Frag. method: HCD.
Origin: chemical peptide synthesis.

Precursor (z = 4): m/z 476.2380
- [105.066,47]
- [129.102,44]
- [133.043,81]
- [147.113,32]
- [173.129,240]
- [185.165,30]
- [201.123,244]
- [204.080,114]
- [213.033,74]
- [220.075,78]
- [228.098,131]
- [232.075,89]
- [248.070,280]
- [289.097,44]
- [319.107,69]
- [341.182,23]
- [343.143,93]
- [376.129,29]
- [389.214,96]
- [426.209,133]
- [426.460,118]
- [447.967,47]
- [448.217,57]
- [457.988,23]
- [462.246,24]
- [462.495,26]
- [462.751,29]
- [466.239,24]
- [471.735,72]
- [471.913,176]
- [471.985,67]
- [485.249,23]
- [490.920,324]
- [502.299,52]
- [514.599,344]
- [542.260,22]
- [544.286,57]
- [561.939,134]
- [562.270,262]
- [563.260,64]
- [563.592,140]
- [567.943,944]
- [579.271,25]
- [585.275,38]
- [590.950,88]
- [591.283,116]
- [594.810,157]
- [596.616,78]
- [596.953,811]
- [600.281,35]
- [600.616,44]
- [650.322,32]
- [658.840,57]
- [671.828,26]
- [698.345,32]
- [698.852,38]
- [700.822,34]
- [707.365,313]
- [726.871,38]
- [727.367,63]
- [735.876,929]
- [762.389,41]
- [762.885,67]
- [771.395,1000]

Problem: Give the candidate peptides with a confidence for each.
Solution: ISC(cam)AGPQTYREHLGGQK - secure

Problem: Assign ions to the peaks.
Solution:
129.102,y1-H2O
133.043,imm(C(cam))
147.113,y1
173.129,a2
201.123,b2
204.080,int C(cam)A-CO
220.075,int SC(cam)-CO
232.075,int C(cam)A
248.070,int SC(cam)
289.097,int C(cam)AG
319.107,int SC(cam)A
343.143,b3-H2O
376.129,int SC(cam)AG
389.214,y4
426.209,y15⁴⁺
426.460,y15⁴⁺ 13C
447.967,y16⁴⁺
448.217,y16⁴⁺ 13C
462.751,y8²⁺
471.735,prec-H2O⁴⁺
471.913,y12³⁺
471.985,prec-NH3⁴⁺
490.920,y13³⁺
502.299,y5
514.599,y14³⁺
544.286,y9²⁺
567.943,y15³⁺
594.810,y10²⁺
596.953,y16³⁺
650.322,y11-NH3²⁺
658.840,y11²⁺
698.852,y12-NH3²⁺
700.822,b12²⁺
707.365,y12²⁺
726.871,y13-H2O²⁺
727.367,y13-NH3²⁺
735.876,y13²⁺
762.389,y14-H2O²⁺
762.885,y14-NH3²⁺
771.395,y14²⁺